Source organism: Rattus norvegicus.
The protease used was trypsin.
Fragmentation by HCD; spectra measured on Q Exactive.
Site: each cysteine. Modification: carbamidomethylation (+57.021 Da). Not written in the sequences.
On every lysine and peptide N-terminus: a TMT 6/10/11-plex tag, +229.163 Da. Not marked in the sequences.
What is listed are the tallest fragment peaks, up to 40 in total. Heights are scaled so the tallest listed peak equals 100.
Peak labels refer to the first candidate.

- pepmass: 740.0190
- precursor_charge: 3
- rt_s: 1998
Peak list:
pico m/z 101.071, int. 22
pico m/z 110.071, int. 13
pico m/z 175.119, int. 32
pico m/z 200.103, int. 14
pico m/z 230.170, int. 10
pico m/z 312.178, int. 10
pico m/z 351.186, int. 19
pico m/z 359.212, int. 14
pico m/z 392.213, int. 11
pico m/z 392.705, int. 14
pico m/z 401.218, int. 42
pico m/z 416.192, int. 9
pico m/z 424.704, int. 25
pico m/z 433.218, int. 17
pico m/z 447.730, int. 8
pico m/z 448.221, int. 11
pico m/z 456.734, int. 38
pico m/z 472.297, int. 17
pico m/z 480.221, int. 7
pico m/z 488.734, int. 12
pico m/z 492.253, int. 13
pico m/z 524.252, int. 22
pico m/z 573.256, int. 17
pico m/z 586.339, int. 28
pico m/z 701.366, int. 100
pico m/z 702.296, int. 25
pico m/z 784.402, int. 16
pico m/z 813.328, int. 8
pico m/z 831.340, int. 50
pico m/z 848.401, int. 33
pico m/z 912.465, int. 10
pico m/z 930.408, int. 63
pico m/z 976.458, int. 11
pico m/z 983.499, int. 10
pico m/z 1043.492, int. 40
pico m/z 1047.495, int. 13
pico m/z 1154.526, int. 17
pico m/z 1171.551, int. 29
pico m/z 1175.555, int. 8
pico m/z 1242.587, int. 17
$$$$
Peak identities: 101.071: immonium Q, 110.071: immonium H, 175.119: y1, 200.103: int. QA, 230.170: intact tag, 312.178: y2, 359.212: b1, 472.297: b2, 573.256: y4, 586.339: b3, 701.366: b4, 702.296: y5, 784.402: b5-CH4SO, 813.328: y6-H2O, 831.340: y6, 848.401: b5, 912.465: b6-CH4SO, 930.408: y7, 976.458: b6, 983.499: b7-CH4SO, 1043.492: y8, 1047.495: b7, 1154.526: y9-NH3, 1171.551: y9, 1175.555: b8, 1242.587: y10
Putative IDs:
1. ELNDM[+15.9949]QAQLVEECTHR, very strong
PTMs: oxidation on M5
Precursor error: -0.2 ppm
Intensity explained: 72%
Bond coverage: 14 of 15
Protein match: Rho-associated protein kinase 1 (Rock1, Q63644)
Residues: 1058-1073
Organism: Rattus norvegicus
Residues the ladder does not order: C13-T14